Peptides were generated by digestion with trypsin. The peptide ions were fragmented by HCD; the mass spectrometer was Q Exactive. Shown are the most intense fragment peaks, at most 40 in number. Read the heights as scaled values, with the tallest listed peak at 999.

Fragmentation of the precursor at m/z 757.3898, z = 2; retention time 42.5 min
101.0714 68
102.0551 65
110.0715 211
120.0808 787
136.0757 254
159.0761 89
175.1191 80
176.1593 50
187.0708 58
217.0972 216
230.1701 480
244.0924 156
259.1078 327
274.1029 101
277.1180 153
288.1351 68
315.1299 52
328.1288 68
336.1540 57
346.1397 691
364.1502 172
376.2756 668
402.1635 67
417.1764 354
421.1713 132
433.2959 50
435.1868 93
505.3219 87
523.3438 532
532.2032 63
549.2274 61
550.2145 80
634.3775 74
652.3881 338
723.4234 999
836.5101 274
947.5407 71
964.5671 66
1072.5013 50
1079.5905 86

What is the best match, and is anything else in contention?
[+42.0106]-SFSADQIAEFK[+229.1629] (confident, 99%)

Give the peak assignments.
101.0714: imm Q; 102.0551: a1; 120.0808: imm F; 159.0761: int SA; 187.0708: int AD; 230.1701: cleaved tag; 244.0924: int DQ; 259.1078: b2-18; 274.1029: int SAD; 277.1180: b2; 315.1299: int ADQ; 336.1540: a3; 346.1397: b3-18; 364.1502: b3; 376.2756: y1; 402.1635: int SADQ; 417.1764: b4-18; 421.1713: int FSAD; 435.1868: b4; 523.3438: y2; 532.2032: b5-18; 550.2145: b5; 634.3775: y3-18; 652.3881: y3; 723.4234: y4; 836.5101: y5; 947.5407: y6-17; 964.5671: y6; 1079.5905: y7

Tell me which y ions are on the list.
y1, y2, y3, y4, y5, y6 and y7.

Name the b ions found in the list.
b2, b3, b4 and b5.

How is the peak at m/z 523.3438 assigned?
That peak, m/z 523.3438, is y2: the last 2 residues (FK), charge 1+.

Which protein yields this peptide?
Isoform MLC3 of Myosin light chain 1/3, skeletal muscle isoform (MYL1, P05976-2), residues 2 to 12.